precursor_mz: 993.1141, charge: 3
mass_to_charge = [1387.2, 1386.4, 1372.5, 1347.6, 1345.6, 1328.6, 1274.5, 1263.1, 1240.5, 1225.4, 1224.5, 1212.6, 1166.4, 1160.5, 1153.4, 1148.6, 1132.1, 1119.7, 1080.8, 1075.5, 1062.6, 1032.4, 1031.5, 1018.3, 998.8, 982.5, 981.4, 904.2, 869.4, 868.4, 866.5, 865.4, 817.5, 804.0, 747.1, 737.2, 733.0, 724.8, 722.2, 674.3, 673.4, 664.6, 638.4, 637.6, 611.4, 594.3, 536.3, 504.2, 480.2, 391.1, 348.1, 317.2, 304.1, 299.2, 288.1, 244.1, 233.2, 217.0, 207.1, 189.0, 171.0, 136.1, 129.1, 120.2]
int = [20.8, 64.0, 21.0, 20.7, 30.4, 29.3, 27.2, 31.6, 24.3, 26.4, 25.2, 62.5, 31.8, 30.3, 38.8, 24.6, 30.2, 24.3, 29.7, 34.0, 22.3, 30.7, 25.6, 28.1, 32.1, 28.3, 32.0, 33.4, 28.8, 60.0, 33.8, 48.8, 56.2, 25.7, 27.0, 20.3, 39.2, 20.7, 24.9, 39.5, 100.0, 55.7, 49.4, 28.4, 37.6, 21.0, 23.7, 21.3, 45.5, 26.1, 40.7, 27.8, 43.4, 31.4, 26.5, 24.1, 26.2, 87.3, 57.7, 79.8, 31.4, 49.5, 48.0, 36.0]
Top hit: STQYMKEYQDAFLFN[+0.9840]ELKGETMDTS
Assignment confidence: 0.70
Close rivals: STQYMKEYQ[+0.9840]DAFLFNELKGETMDTS (prob. 0.05)
Measured neutral mass: 2976.320 Da
Annotated peaks under the best match: b11++ 673.4, b2 189.0, b23++ 1386.4, b20++ 1212.6, y8 or b7 868.4, y2 207.1, immonium Y 136.1, b4 480.2, b5 611.4, immonium F 120.2, b16++ 998.8, y9 981.4, b21++ 1263.1, b3-H2O 299.2, b2-H2O 171.0, b11 1345.6, b22++ or b11-NH3 1328.6, b10++ 637.6, b3 317.2, b10 1274.5, b12++ 747.1, y11 1225.4, b8 1031.5, y7-H2O or b6-NH3 722.2, b18++ 1119.7, y5-H2O 536.3, y12 1372.5

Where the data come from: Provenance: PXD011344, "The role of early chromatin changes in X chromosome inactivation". Sample from Mus musculus. Enzymatic digestion was performed using trypsin. Mass spectrometer: Orbitrap Fusion. Fragmentation method: HCD. Fragment masses are of low resolution, good to about 0.5 m/z.